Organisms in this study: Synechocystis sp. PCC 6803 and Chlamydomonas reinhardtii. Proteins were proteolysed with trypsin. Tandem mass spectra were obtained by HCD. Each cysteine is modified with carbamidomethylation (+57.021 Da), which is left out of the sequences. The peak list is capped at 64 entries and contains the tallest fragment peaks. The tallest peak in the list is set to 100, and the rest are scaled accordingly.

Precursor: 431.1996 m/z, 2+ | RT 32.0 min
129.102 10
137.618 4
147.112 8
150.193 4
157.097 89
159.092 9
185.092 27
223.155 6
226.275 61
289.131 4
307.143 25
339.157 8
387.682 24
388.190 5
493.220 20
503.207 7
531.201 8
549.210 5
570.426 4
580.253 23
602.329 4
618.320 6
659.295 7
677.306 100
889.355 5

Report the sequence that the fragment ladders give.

The precursor is at m/z 431.1996, its charge is 2+, and its neutral mass is 860.385 Da.

y ladder, read from the C-terminal end, beginning with water plus a proton (19.018):
y1 147.112: +128.094 = K
y2 307.143: +160.031 = C(+57.02)
y3 493.220: +186.077 = W
y4 580.253: +87.033 = S
y5 677.306: +97.053 = P
Last y ion to whole peptide (MH+): 184.09 = a gap that may be P + S (this step gives no order)

Combined: [184.09 Da]PSWCK. These steps give only the mass of each gap.

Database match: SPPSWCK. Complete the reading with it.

The gap of 184.09 is SP, calculated 184.085.
Whole peptide: calculated 860.385 Da, measured 860.385.

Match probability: 99%
Peak identities: y1-H2O 129.102; y1 147.112; a2 157.097; imm. W 159.092; b2 185.092; y2-H2O 289.131; y2 307.143; y5^2+ 339.157; y6^2+ 387.682; y3 493.220; internal PSWC 531.201; y4 580.253; y5-H2O 659.295; y5 677.306